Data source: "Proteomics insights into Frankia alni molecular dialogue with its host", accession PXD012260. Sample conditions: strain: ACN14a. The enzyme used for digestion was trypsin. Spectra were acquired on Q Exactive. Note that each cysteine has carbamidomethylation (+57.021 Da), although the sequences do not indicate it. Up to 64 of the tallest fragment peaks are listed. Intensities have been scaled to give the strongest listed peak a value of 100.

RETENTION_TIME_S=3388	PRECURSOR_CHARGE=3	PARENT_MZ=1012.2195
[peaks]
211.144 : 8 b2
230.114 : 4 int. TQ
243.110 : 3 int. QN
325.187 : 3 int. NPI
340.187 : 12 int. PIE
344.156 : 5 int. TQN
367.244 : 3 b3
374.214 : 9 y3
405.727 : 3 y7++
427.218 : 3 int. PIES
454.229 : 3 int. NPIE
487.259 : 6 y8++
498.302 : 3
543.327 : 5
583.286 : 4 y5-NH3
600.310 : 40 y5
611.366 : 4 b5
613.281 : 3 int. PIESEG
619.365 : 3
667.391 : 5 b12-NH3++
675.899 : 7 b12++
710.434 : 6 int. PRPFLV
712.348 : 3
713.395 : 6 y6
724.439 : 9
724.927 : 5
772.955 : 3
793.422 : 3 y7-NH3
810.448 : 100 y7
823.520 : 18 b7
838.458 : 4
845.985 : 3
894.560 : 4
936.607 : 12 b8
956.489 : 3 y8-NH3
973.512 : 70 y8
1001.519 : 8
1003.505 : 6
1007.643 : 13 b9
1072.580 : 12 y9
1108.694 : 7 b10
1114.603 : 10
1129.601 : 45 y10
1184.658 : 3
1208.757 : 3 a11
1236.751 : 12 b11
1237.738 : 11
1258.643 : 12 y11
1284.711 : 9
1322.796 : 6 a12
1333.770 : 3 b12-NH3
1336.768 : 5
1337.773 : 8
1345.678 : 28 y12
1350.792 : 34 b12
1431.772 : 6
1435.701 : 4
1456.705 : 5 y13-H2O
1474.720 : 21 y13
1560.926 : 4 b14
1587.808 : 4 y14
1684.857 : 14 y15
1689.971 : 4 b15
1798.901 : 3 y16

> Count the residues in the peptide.
Residues: 27.

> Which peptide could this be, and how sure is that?
LPRPFLVLATQNPIESEGVYPLPEAQR (prob. 0.99)

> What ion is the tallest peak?
The ion observed at m/z 810.448 is y7. It represents the last 7 residues (PLPEAQR), charge 1+.

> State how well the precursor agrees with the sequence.
With a calculated m/z of 1012.2169, the error comes to +2.6 ppm.

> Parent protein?
Probable transcriptional regulatory protein (FRAAL2159, Q0RNS8), residues 151 to 177.